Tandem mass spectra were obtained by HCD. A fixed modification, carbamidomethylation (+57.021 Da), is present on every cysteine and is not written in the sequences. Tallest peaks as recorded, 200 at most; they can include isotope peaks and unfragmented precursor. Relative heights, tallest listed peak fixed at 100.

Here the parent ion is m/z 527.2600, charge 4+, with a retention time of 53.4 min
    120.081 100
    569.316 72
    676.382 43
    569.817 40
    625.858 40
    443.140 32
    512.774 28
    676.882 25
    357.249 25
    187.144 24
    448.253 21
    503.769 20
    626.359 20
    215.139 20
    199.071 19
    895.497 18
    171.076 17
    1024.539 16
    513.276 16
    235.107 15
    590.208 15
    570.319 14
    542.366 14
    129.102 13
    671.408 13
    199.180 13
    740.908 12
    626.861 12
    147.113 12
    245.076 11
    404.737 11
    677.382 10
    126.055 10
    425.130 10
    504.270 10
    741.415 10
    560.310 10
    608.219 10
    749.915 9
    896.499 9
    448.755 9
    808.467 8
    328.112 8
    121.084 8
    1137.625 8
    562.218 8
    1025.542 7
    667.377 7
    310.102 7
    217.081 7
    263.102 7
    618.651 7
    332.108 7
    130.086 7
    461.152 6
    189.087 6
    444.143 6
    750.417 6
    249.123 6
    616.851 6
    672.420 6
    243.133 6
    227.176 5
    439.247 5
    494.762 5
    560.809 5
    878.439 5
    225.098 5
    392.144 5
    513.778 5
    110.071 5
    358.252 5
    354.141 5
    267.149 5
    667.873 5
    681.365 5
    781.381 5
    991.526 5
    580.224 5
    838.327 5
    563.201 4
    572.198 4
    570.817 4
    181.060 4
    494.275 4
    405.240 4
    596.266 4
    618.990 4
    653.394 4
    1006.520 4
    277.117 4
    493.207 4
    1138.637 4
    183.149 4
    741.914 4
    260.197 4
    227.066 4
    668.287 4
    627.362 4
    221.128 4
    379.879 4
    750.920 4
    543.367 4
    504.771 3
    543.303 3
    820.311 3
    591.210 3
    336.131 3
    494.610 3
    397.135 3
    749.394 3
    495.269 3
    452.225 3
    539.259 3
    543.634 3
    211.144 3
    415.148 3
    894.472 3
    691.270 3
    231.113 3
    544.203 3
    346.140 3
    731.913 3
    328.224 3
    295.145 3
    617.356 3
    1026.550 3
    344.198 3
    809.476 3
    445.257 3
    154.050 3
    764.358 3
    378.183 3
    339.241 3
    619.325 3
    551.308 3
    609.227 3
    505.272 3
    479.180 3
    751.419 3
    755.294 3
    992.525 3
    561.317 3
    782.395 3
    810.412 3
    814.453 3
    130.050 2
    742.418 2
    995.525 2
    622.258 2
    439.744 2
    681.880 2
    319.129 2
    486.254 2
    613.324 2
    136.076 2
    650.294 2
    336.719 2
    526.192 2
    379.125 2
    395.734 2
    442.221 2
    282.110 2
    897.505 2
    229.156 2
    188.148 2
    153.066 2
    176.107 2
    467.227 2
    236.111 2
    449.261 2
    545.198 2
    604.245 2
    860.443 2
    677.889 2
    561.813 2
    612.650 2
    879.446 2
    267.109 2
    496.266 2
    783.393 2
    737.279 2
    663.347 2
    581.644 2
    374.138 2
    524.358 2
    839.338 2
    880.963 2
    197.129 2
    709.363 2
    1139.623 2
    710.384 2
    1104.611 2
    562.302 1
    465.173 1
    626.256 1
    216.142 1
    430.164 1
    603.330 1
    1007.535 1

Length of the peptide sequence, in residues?
18 residues in total.

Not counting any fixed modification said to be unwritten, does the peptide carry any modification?
No modifications to list.

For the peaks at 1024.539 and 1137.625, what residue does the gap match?
Peak-to-peak difference 113.086; matches leucine or isoleucine (L/I), residue mass 113.084.

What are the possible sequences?
ESEDFFTLIESHEGKPLK (90%)

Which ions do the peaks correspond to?
m/z 110.07: imm(H)
m/z 120.08: imm(F)
m/z 121.08: imm(F) isotope
m/z 129.10: y1-H2O
m/z 130.09: y1-NH3
m/z 147.11: y1
m/z 183.15: int PL-CO
m/z 187.14: int TL-CO
m/z 188.15: int TL-CO isotope
m/z 189.09: a2
m/z 197.13: int TL-H2O
m/z 199.07: b2-H2O
m/z 199.18: int LI-CO
m/z 211.14: int PL
m/z 215.14: int TL
m/z 216.14: int TL isotope
m/z 217.08: b2
m/z 221.13: int FT-CO
m/z 225.10: int SH
m/z 227.07: int ED-H2O
m/z 227.18: int LI
m/z 231.11: int FT-H2O
m/z 235.11: int DF-CO
m/z 236.11: int DF-CO isotope
m/z 243.13: int IE
m/z 245.08: int ED
m/z 249.12: int FT
m/z 260.20: y2
m/z 263.10: int DF
m/z 267.11: int HE
m/z 267.15: int FF-CO
m/z 295.15: int FF
m/z 328.11: b3-H2O
m/z 328.22: int TLI
m/z 332.11: int SED
m/z 336.13: int ESH-H2O
m/z 339.24: y3-H2O
m/z 354.14: int ESH
m/z 357.25: y3
m/z 358.25: y3 isotope
m/z 379.88: y10³⁺
m/z 392.14: int EDF
m/z 395.73: y7-H2O²⁺
m/z 404.74: y7²⁺
m/z 405.24: y7²⁺ isotope
m/z 439.25: y8-H2O²⁺
m/z 443.14: b4-H2O
m/z 444.14: b4-H2O isotope
m/z 448.25: y8²⁺
m/z 448.76: y8²⁺ isotope
m/z 449.26: y8²⁺ 2nd isotope
m/z 452.23: int HEGK
m/z 461.15: b4
m/z 467.23: int IESH
m/z 479.18: int SEDF
m/z 503.77: y9-H2O²⁺
m/z 504.27: y9-H2O²⁺ isotope
m/z 504.77: y9-H2O²⁺ 2nd isotope
m/z 505.27: y9-H2O²⁺ 3rd isotope
m/z 512.77: y9²⁺
m/z 513.28: y9²⁺ isotope
m/z 513.78: y9²⁺ 2nd isotope
m/z 542.37: y5
m/z 543.37: y5 isotope
m/z 560.31: y10-H2O²⁺
m/z 560.81: y10-H2O²⁺ isotope
m/z 569.32: y10²⁺
m/z 569.82: y10²⁺ isotope
m/z 570.32: y10²⁺ 2nd isotope
m/z 570.82: y10²⁺ 3rd isotope
m/z 580.22: a5
m/z 590.21: b5-H2O
m/z 591.21: b5-H2O isotope
m/z 608.22: b5
m/z 609.23: b5 isotope
m/z 616.85: y11-H2O²⁺
m/z 617.36: y11-H2O²⁺ isotope
m/z 625.86: y11²⁺
m/z 626.36: y11²⁺ isotope
m/z 626.86: y11²⁺ 2nd isotope
m/z 627.36: y11²⁺ 3rd isotope
m/z 653.39: y6-H2O
m/z 667.38: y12-H2O²⁺
m/z 667.87: y12-H2O²⁺ isotope
m/z 671.41: y6
m/z 676.38: y12²⁺
m/z 676.88: y12²⁺ isotope
m/z 677.38: y12²⁺ 2nd isotope
m/z 677.89: y12²⁺ 3rd isotope
m/z 737.28: b6-H2O
m/z 740.91: y13-H2O²⁺
m/z 741.42: y13-H2O²⁺ isotope
m/z 741.91: y13-H2O²⁺ 2nd isotope
m/z 742.42: y13-H2O²⁺ 3rd isotope
m/z 749.92: y13²⁺
m/z 750.42: y13²⁺ isotope
m/z 750.92: y13²⁺ 2nd isotope
m/z 751.42: y13²⁺ 3rd isotope
m/z 755.29: b6
m/z 808.47: y7
m/z 809.48: y7 isotope
m/z 838.33: b7-H2O
m/z 839.34: b7-H2O isotope
m/z 880.96: y15²⁺
m/z 895.50: y8
m/z 896.50: y8 isotope
m/z 897.51: y8 2nd isotope
m/z 1024.54: y9
m/z 1025.54: y9 isotope
m/z 1026.55: y9 2nd isotope
m/z 1137.63: y10
m/z 1138.64: y10 isotope

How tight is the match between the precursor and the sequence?
Theory gives m/z 527.2652; the error is then -9.9 ppm.

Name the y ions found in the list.
y1, y2, y3, y5, y6, y7, y8, y9, y10, y11, y12, y13 and y15.